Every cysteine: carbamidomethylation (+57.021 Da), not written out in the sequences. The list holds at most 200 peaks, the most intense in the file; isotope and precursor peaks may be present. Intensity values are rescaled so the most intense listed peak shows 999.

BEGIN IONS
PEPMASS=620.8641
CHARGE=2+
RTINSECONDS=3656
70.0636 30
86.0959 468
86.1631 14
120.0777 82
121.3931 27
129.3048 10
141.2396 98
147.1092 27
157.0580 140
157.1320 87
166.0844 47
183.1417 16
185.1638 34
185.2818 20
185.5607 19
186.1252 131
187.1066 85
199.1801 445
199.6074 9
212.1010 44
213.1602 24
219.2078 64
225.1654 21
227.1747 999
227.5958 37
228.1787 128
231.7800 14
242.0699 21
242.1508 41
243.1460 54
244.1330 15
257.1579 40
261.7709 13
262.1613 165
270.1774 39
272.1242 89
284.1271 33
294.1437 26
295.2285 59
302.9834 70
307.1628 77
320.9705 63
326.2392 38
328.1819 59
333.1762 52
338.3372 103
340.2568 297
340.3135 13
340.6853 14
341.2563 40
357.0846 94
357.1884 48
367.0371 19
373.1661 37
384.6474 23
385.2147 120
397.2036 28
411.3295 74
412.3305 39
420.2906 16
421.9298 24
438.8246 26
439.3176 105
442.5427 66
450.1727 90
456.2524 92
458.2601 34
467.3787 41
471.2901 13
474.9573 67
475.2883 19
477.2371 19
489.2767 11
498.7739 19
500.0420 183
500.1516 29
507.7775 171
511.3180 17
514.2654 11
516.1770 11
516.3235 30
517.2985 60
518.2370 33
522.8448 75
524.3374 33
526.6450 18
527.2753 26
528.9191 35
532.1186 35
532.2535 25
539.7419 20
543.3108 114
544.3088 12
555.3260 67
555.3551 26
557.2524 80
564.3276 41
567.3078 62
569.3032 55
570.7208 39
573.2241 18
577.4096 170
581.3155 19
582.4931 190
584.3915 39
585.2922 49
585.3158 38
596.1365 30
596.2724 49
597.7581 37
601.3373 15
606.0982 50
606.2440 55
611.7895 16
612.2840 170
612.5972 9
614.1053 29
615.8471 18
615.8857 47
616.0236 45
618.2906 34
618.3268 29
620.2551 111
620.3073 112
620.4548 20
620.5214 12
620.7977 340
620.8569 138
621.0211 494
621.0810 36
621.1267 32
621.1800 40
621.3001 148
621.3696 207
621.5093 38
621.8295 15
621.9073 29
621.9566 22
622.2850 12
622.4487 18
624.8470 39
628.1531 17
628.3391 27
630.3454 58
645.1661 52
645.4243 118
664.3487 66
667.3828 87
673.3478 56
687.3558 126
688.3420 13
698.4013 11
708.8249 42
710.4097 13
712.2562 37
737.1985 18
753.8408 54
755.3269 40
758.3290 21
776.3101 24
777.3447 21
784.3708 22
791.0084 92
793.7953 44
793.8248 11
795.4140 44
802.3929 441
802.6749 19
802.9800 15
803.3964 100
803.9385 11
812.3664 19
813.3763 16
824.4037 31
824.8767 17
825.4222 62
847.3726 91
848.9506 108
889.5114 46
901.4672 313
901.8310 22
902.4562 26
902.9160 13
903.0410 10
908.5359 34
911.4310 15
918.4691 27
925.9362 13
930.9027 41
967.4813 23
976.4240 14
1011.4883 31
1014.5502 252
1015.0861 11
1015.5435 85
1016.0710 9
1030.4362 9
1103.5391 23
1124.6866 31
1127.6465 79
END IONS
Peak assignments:
y3 +GEK	333.1762
y5 +PI	543.3108
y6 +S	630.3454
y7 +G	687.3558
y8 +D	802.3929
y9 +V	901.4672
y10 +L	1014.5502
y10++	507.7775
y11 +L	1127.6465
y11++	564.3276
b2 +LL	227.1747
b3 +L	340.2568
b7	698.4013
b9 +PI	908.5359
y6-NH3++	307.1628
y8-H2O	784.3708
y10-H2O++	498.7739
a2	199.1801
prec++	620.8569
LV-CO internal	185.1638
LV internal	213.1602
VDG internal	272.1242
imm P	70.0636
imm L/I	86.0959
b2 isotope	228.1787
y5 isotope	544.3088
y8 isotope	803.3964
Hits: {"LLLVDGSPIGEK": "99%"}
Chemical formula: C56H97N13O18 | Monoisotopic mass: 1239.7075 Da | Precursor error: +5.0 ppm | Matched intensity: 35% | Cleavages seen: 8 of 11 | Residues the ladder does not order: P8-I9, G10-K12

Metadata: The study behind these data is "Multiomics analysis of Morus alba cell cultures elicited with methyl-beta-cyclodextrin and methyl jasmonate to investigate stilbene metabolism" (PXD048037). The sample was taken from Morus alba. Conditions of this sample: material: suspension culture cells; extract: total protein, phenol extraction, tryptic digest; time: 72 h. Protease for the digest: trypsin. The fragmentation method was CID, and the measurements were made on 6550 iFunnel Q-TOF LC/MS.